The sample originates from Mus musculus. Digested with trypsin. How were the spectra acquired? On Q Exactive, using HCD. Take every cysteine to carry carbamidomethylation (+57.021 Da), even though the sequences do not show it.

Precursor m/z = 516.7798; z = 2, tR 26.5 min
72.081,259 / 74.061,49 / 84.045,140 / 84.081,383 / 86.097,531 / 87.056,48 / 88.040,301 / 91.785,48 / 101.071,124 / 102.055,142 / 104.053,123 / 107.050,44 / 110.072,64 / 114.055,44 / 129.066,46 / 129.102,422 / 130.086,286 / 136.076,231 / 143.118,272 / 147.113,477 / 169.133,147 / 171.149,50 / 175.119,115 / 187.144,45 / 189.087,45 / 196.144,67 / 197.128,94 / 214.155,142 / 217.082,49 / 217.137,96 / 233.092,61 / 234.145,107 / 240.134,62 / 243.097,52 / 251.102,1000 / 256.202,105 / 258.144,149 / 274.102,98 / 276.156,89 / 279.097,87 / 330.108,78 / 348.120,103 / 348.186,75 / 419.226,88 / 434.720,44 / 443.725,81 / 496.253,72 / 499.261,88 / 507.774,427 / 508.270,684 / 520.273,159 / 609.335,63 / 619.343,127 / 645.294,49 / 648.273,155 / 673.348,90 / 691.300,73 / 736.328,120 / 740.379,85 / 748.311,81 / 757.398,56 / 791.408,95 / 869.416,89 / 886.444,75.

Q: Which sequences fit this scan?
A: QIDRIMEK
Conf.: very likely
Could also be: QIIRDMEK, long shot

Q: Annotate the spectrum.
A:
- 84.045: immonium E-18
- 84.081: immonium K-17
- 86.097: immonium L/I
- 88.040: immonium D
- 101.071: a1
- 102.055: immonium E
- 104.053: immonium M
- 129.102: y1-18
- 130.086: y1-17
- 147.113: y1
- 214.155: a2
- 258.144: y2-18
- 276.156: y2
- 434.720: b7-18^2
- 443.725: b7^2
- 496.253: b4-17
- 507.774: precursor-18^2
- 508.270: precursor-17^2
- 520.273: y4
- 609.335: b5-17
- 740.379: b6-17
- 757.398: b6
- 791.408: y6
- 869.416: b7-17
- 886.444: b7

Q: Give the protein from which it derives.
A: Synaptosomal-associated protein 25 (Snap25, P60879), residues 177 to 184.

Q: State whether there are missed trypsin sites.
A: Missed after R4; count 1.

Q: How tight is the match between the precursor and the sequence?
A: Calculation gives m/z 516.7790, hence an error of +1.6 ppm.

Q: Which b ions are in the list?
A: b6 and b7.